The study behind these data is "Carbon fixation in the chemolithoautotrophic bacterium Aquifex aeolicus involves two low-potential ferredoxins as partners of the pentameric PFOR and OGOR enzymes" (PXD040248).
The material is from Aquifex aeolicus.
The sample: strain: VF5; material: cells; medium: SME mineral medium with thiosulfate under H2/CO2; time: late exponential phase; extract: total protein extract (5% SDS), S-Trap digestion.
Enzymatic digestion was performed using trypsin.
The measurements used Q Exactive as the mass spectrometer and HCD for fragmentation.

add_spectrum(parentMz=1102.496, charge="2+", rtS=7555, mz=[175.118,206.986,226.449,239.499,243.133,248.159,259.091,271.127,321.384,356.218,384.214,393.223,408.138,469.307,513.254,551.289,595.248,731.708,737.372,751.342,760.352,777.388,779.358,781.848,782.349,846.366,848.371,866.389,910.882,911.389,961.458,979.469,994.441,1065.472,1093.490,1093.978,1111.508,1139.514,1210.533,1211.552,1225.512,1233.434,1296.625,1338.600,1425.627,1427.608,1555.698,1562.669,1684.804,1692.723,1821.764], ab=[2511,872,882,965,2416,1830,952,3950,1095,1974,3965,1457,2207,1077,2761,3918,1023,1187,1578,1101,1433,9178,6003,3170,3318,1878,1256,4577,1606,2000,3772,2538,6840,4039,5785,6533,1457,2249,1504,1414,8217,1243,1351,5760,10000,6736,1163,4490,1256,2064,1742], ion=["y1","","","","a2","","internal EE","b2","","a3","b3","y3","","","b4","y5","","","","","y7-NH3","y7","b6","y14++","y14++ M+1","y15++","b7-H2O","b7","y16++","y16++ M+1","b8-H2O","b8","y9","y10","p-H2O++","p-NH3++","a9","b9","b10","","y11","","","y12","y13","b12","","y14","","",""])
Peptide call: [Formyl]-ELIEEHSLC[Carbamidomethyl]AGC[Carbamidomethyl]PESAAFR
Reliability: high, 85%
Alternatives: another sequence or form (very low, 15%)
Modified residues: formylation on the N-terminus, carbamidomethylation on C9 and carbamidomethylation on C12; Matched intensity: 84%; From protein: Ferredoxin oxidoreductase beta subunit (forB1, O67255); Location: 44-62; Taxon: Aquifex aeolicus; Neutral mass: 2202.977 Da